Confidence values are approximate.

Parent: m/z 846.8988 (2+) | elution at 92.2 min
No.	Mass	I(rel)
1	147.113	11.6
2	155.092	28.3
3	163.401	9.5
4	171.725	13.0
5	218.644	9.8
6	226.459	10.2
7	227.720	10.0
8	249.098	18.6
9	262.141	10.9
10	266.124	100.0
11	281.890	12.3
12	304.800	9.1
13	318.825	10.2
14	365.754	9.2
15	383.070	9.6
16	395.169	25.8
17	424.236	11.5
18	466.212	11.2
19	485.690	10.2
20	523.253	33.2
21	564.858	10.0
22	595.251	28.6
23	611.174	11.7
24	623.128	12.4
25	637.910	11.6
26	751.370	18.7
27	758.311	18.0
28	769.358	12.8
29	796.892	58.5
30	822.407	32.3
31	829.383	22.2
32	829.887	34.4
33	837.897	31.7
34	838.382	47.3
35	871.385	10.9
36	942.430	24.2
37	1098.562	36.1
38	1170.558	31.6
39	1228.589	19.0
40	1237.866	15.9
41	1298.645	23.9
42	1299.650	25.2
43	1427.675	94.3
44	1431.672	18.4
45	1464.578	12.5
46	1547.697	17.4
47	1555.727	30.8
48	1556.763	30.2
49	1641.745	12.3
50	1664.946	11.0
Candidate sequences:
* HQEAEYLAK(+100.02)NFDK - 0.90
Theoretical neutral mass: 1691.7791 Da
Intensity explained: 62%
Bonds covered: 11 of 12
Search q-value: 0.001
From protein: Rotenone-insensitive NADH-ubiquinone oxidoreductase, mitochondrial (NDI1, P32340)
Order not shown by the fragments: N10-F11
Annotated peaks: y1 147.113 | b2-NH3 249.098 | y2 262.141 | b2 266.124 | b3 395.169 | b4 466.212 | y4 523.253 | b5 595.251 | y5 751.370 | b6 758.311 | y12-H2O^2 769.358 | y6 822.407 | parent-H2O^2 837.897 | parent-NH3^2 838.382 | b7 871.385 | b8 942.430 | y8 1098.562 | b9 1170.558 | y10 1298.645 | y10 13C 1299.650 | y11 1427.675 | b11 1431.672 | y12 1555.727

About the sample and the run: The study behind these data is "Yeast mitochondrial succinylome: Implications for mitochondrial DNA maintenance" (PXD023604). Source species: Saccharomyces cerevisiae. The protease here was trypsin. Acquisition: HCD on LTQ Orbitrap Elite.